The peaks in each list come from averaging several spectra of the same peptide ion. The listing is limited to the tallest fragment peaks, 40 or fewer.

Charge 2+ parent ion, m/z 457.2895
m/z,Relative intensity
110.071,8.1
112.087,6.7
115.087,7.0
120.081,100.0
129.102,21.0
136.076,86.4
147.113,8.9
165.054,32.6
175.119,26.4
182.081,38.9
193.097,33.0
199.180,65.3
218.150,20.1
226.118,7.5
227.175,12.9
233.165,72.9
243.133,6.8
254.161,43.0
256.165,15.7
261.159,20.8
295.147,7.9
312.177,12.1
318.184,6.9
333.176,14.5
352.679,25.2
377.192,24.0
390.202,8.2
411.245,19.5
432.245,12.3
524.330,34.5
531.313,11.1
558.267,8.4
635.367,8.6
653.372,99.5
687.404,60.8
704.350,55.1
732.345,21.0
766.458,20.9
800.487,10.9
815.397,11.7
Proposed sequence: IIGVVVDAK (99%)
PTMs: none | Elemental formula: C42H76N10O12 | Bonds covered: 7 of 8 | Residues whose order the peaks leave open: G3-V4
Annotated peaks: 129.102 is y1-H2O | 147.113 is y1 | 199.180 is a2 | 218.150 is y2 | 227.175 is b2 | 333.176 is y3 | 432.245 is y4 | 531.313 is y5 | 687.404 is y7 | 800.487 is y8

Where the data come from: Origin (species): Escherichia coli. Fragmentation used: HCD.